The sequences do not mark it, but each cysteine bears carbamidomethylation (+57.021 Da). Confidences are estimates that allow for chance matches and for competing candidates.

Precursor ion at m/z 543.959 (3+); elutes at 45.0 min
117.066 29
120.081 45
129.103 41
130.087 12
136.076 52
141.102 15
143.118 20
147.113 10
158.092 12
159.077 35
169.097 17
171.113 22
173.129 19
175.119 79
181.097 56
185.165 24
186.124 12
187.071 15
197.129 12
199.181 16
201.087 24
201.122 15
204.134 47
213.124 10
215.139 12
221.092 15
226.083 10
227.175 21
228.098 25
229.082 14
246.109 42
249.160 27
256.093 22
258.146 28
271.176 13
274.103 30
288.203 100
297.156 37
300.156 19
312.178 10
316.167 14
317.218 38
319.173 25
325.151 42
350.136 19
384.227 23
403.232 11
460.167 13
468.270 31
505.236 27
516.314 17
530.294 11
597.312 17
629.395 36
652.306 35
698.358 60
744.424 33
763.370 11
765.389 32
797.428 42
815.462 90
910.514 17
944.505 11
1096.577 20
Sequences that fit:
* TGVLYGELVTEGVHR [firm]
Chemical formula: C72H116N20O23
Theoretical neutral mass: 1628.8522 Da
Explained intensity: 25%
Backbone bonds with an ion: 10 of 14
Order not shown by the fragments: T1-G2, L4-Y5, G6-E7, G12-V13
Peak assignments:
175.119,y1
312.178,y2
468.270,y4
597.312,y5
698.358,y6
797.428,y7
910.514,y8
1096.577,y10
159.077,b2
258.146,b3
158.092,y1-NH3
300.156,internal-GEL
350.136,internal-YGE
136.076,imm. Y

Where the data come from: The sample was prepared from Streptomyces peucetius subsp. caesius. Enzymatic digestion was performed using trypsin. Instrument: Q Exactive HF; fragmentation: HCD.